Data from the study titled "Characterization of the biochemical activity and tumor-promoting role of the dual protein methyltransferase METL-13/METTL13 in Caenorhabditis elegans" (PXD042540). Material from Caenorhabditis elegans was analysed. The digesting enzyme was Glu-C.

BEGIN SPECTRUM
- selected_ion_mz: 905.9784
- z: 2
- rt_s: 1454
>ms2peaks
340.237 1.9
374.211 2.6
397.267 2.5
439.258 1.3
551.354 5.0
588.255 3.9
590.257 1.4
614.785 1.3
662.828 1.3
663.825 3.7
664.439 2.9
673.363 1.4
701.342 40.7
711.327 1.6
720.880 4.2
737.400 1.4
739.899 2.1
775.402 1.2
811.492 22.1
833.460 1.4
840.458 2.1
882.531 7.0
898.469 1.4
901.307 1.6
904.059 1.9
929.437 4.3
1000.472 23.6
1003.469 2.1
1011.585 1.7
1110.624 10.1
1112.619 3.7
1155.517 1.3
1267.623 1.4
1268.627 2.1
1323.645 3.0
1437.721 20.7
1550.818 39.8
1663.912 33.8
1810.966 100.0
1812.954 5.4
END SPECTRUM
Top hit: GQRMDIPMAPGLGLLLE
Estimated probability: 0.99
Modified residues: none
Elemental formula: C79H135N21O23S2
Precursor error: -3.2 ppm
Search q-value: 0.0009
Organism: Caenorhabditis elegans
Order not fixed by the main ion series: G1-D5, P7-M8, P10-L12
Peak identities:
m/z 551.354: int(PGLGLL)
m/z 588.255: b5
m/z 662.828: b13²⁺
m/z 701.342: b6
m/z 811.492: y8
m/z 882.531: y9
m/z 929.437: b8
m/z 1000.472: b9
m/z 1110.624: y11
m/z 1267.623: b12
m/z 1268.627: b12 M+1
m/z 1437.721: b14
m/z 1550.818: b15
m/z 1663.912: b16
m/z 1810.966: precursor